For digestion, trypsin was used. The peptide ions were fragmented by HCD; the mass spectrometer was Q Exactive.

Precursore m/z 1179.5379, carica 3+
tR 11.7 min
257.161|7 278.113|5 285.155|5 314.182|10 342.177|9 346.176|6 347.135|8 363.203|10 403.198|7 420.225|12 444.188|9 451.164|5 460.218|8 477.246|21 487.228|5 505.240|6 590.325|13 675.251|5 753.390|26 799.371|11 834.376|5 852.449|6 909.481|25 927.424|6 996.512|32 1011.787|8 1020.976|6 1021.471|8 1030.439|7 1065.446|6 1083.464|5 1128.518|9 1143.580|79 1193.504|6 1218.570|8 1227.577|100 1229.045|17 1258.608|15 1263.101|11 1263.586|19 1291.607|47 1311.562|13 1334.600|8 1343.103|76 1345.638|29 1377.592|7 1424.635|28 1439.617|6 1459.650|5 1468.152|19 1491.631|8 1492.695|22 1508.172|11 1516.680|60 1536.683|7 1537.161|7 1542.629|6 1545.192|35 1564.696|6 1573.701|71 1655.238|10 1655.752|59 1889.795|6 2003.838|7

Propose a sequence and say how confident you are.
1. GGLYGGPSYCGAPTSQRNDYFSDFSGVYSQISR 99%

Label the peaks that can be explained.
ion	m/z
int. YGG	278.11
int. PSYC	451.16
a6	477.25
b6-H2O	487.23
b6	505.24
y5	590.33
y6	753.39
b9-H2O	834.38
y8	909.48
y9	996.51
y17²⁺	1020.98
y17²⁺+i	1021.47
b12-H2O	1065.45
b12	1083.46
y19²⁺	1128.52
y10	1143.58
y21-H2O²⁺	1218.57
y21²⁺	1227.58
y11	1258.61
y22²⁺	1263.10
y23²⁺	1291.61
y24-NH3²⁺	1334.60
y24²⁺	1343.10
y12	1345.64
y25²⁺	1424.64
y26-NH3²⁺	1459.65
y26²⁺	1468.15
y13	1492.70
y27-NH3²⁺	1508.17
y27²⁺	1516.68
y28-NH3²⁺	1536.68
y28²⁺	1545.19
y29-H2O²⁺	1564.70
y29²⁺	1573.70
y30²⁺	1655.24

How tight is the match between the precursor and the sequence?
Against the calculated m/z of 1179.5319, the error is +5.1 ppm.

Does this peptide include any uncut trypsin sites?
1, C-terminal to R17.